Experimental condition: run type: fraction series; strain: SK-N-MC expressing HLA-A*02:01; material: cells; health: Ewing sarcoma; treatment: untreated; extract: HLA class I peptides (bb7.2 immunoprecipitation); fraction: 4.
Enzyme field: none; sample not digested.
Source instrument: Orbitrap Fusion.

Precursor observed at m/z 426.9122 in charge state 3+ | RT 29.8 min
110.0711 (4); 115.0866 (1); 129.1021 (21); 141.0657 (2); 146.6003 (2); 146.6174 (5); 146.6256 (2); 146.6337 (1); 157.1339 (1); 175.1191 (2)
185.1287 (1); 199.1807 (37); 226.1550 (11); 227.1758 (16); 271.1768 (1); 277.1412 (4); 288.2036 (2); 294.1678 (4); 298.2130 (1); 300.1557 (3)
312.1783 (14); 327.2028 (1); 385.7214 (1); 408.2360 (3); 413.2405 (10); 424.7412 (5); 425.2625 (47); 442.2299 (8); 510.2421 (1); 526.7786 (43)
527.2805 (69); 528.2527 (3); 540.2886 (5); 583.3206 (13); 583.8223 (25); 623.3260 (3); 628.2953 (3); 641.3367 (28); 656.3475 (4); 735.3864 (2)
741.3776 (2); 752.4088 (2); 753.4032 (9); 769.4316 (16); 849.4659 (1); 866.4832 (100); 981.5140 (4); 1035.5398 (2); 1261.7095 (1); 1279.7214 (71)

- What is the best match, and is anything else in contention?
  IIADPKTDHRL
Confidence: 0.99

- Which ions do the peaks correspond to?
  y2	288.2036
y3	425.2625
y4	540.2886
y5	641.3367
y6	769.4316
y7	866.4832
y8	981.5140
y9++	526.7786
y10++	583.3206
b2	227.1758
b3	298.2130
b4	413.2405
y2-NH3	271.1768
y3-NH3	408.2360
y5-H2O	623.3260
y6-NH3	752.4088
y7-NH3	849.4659
y7-H2O++	424.7412
a2	199.1807
internal-IA-CO	157.1339
internal-IA	185.1287
internal-PK	226.1550
internal-HR	294.1678
internal-IAD	300.1557
internal-PKT	327.2028
internal-DPKT	442.2299
internal-TDHR	510.2421
internal-PKTDHR	735.3864
Imm-H	110.0711